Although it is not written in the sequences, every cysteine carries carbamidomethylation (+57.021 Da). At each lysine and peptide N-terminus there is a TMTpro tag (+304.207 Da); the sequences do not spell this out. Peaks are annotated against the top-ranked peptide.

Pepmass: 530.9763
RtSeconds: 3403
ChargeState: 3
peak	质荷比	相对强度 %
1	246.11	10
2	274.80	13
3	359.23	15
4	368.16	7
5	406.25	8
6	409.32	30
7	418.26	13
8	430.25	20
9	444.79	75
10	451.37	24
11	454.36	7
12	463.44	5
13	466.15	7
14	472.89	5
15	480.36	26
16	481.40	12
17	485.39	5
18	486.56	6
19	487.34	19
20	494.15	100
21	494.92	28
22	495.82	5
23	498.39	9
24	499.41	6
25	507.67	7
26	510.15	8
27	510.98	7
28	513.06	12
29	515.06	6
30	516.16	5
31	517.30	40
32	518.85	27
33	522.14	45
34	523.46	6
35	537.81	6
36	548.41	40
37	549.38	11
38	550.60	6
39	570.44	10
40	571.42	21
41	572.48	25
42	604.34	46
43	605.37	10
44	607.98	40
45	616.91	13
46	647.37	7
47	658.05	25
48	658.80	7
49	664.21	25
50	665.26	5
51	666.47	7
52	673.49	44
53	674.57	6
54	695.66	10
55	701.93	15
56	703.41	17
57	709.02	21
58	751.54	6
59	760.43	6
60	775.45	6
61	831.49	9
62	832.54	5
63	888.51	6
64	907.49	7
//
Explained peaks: 246.11: y2, 359.23: y3, 430.25: y4, 517.30: y5, 604.34: y6, 703.41: y7, 831.49: y9, 472.89: y10^2, 406.25: b1, 647.37: b4, 760.43: b5, 409.32: b6^2, 888.51: b7, 444.79: b7^2, 494.15: b8^2, 537.81: b9^2, 616.91: b11^2, 673.49: b12^2, 709.02: b13^2, 572.48: b10-18^2, 607.98: b11-18^2, 605.37: y6 iso1, 832.54: y9 iso1
Ranking:
1) TPGSLGAVSSALAR: fairly high
Formula: C62[13C]7H120N18[15N]2O22
Theoretical neutral mass: 1589.9062 Da
Precursor mass error: +0.6 ppm
Explained intensity: 52%
Bond coverage: 11 of 13
Source protein: Retinal guanylyl cyclase 1 (GUCY2D, Q02846)
Residues: 107-120
Precursor neutral mass: 1589.907 Da
Stretches of unproven order: P2-S4

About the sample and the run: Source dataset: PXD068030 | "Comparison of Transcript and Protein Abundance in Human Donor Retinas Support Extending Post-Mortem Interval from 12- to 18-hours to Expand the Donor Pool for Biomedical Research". Sample species: Homo sapiens. Experimental condition: material: retina (macular punch inferior to fovea); mixed in multiplex: post-mortem interval 12 h and 18 h, 7 donors; fraction: high pH fraction 24% acetonitrile. Proteolysis: trypsin. Peptides were fragmented with CID and the spectra were recorded on Orbitrap Eclipse. Fragments were measured at unit resolution, so match them within 0.5 m/z.